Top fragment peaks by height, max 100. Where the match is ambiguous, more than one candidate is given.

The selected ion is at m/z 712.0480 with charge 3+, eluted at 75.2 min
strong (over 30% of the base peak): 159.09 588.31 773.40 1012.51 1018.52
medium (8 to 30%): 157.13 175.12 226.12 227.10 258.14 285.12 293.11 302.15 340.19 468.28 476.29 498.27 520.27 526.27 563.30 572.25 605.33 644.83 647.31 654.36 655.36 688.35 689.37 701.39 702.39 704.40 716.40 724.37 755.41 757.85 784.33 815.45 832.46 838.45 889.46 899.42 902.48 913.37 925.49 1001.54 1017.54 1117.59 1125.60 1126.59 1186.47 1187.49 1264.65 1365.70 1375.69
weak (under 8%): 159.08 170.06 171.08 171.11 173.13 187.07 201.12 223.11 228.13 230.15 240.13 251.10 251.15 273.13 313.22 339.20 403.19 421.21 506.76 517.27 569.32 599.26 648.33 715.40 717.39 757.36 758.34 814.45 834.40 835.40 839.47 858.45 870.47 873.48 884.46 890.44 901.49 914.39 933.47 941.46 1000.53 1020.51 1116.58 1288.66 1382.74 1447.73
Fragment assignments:
mz,ion
157.13,a2
159.09,imm W
302.15,y2
313.22,b3
340.19,int PQ(deam)L
421.21,int KYE
468.28,int KPQ(deam)L
476.29,b4
526.27,y4-H2O
588.31,b5-NH3
605.33,b5
704.40,b6
814.45,b7-H2O
832.46,b7
870.47,y7
889.46,b8
1000.53,b9-H2O
1017.54,y8
1018.52,b9
1117.59,b10
1264.65,b11
1365.70,b12
Matches:
1) ALKYEVQGEVFTKPQ(deam)LWP - very likely
PTMs: deamidation on Q15
Molecular formula: C102H152N22O28
Monoisotopic mass: 2133.1146 Da
Precursor mass error: +3.5 ppm
Matched intensity: 34%
Protein match: C-reactive protein (CRP, P02741)
Location: 207-224
Taxon: Homo sapiens
Stretches of unproven order: A1-K3, K13-L16, W17-P18

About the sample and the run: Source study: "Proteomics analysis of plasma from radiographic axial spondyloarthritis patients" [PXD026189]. The sample was obtained from Homo sapiens. The sample: material: depleted plasma; time: baseline; treatment: none (pre-treatment); clinical group: axial spondyloarthritis, non-responder. Proteolysis: trypsin. Mass spectrometer: Q Exactive HF.